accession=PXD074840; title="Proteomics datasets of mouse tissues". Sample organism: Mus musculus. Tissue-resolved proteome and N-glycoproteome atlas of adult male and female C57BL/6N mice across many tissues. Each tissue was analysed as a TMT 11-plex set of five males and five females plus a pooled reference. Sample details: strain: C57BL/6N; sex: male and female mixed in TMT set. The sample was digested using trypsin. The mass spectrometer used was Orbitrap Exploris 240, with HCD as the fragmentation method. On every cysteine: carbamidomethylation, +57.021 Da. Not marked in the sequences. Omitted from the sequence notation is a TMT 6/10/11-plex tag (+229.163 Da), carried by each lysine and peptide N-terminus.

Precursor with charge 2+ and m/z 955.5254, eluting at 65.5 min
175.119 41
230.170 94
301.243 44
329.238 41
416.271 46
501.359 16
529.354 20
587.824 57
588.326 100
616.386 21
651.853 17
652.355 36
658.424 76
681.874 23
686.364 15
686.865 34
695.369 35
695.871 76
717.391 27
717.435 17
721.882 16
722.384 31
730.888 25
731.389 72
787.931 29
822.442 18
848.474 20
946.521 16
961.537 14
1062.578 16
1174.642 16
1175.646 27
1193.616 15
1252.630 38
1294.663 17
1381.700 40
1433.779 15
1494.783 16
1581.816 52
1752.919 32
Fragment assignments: y1 = 175.119, whole tag = 230.170, a1 = 301.243, b1 = 329.238, b2 = 416.271, a3 = 501.359, b3 = 529.354, b4 = 616.386, y6 = 658.424, b5 = 717.435, b6 = 848.474, precursor-H2O 2+ = 946.521, y9 = 961.537, y10 = 1062.578, y11 = 1193.616, b10 = 1252.630, y12 = 1294.663, y13 = 1381.700, y14 = 1494.783, y15 = 1581.816
Rank 1: VSISTMTSTDLLSAVR (very strong, 99%)
Elemental formula: C78[13C]4H145N20[15N]O28S
Calculated monoisotopic mass: 1909.0393 Da
Mass error: -1.6 ppm
Bonds covered: 9 of 15
Protein: UDP-glucuronosyltransferase 2A3 (Ugt2a3, Q8BWQ1)
Species: Mus musculus
Precursor neutral mass: 1909.036 Da